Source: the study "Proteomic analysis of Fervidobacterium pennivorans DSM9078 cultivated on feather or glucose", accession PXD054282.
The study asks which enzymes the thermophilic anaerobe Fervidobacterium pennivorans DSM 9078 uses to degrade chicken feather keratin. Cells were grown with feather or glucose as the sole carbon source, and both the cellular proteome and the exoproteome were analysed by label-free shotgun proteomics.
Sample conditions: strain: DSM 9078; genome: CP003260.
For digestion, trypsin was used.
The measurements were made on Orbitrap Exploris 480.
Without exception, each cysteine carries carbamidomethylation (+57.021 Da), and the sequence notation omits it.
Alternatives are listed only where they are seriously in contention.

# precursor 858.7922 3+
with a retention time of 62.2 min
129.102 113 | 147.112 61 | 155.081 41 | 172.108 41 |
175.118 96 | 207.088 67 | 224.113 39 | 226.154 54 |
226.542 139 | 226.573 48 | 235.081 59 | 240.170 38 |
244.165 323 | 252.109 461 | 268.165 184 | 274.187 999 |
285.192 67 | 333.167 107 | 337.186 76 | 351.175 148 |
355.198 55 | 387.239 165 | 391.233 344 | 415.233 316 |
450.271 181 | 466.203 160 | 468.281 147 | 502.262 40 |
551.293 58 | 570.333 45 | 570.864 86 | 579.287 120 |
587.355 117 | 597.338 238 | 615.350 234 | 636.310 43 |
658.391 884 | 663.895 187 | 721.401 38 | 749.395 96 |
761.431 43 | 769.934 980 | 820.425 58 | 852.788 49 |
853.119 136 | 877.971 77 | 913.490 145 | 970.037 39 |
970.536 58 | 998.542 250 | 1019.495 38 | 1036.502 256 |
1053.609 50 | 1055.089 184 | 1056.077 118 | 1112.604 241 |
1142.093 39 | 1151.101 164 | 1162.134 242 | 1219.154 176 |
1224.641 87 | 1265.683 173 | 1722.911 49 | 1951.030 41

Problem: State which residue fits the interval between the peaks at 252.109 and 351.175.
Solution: The gap comes to 99.066. The residue that fits is valine (V), residue mass 99.068.

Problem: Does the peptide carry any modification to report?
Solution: No, none to report.

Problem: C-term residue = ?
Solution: Arginine (R)

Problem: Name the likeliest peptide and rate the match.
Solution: HNVDLGLATDPDADRVGVVIKDVR
Confidence: near certain, 99%

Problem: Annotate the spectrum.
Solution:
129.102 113 unassigned | 147.112 61 unassigned | 155.081 41 unassigned | 172.108 41 unassigned |
175.118 96 y1 | 207.088 67 unassigned | 224.113 39 a2 | 226.154 54 unassigned |
226.542 139 unassigned | 226.573 48 unassigned | 235.081 59 b2-NH3 | 240.170 38 unassigned |
244.165 323 unassigned | 252.109 461 b2 | 268.165 184 unassigned | 274.187 999 y2 |
285.192 67 unassigned | 333.167 107 b3-H2O | 337.186 76 unassigned | 351.175 148 b3 |
355.198 55 unassigned | 387.239 165 unassigned | 391.233 344 unassigned | 415.233 316 unassigned |
450.271 181 unassigned | 466.203 160 b4 | 468.281 147 unassigned | 502.262 40 unassigned |
551.293 58 a5 | 570.333 45 unassigned | 570.864 86 y10^2 | 579.287 120 b5 |
587.355 117 unassigned | 597.338 238 unassigned | 615.350 234 unassigned | 636.310 43 b6 |
658.391 884 unassigned | 663.895 187 y12^2 | 721.401 38 y13^2 | 749.395 96 b7 |
761.431 43 y14-NH3^2 | 769.934 980 y14^2 | 820.425 58 b8 | 852.788 49 precursor-H2O^3 |
853.119 136 precursor-NH3^3 | 877.971 77 y16^2 | 913.490 145 y17^2 | 970.037 39 y18^2 |
970.536 58 y18^2 M+1 | 998.542 250 y19^2 | 1019.495 38 unassigned | 1036.502 256 b10 |
1053.609 50 unassigned | 1055.089 184 y20^2 | 1056.077 118 unassigned | 1112.604 241 y21^2 |
1142.093 39 b22-H2O^2 | 1151.101 164 b22^2 | 1162.134 242 y22^2 | 1219.154 176 y23^2 |
1224.641 87 unassigned | 1265.683 173 unassigned | 1722.911 49 unassigned | 1951.030 41 unassigned

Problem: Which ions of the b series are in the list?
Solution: b2, b3, b4, b5, b6, b7, b8, b10 and b22.

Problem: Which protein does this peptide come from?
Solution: Phosphomannomutase (Ferpe_0261, H9UA64), residues 234 to 257.

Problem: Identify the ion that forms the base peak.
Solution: That's y2 at m/z 274.187, in other words the last 2 residues (VR), charge 1+.

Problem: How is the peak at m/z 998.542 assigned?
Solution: m/z 998.542 is due to y19^2, that is, the last 19 residues (GLATDPDADRVGVVIKDVR), charge 2+.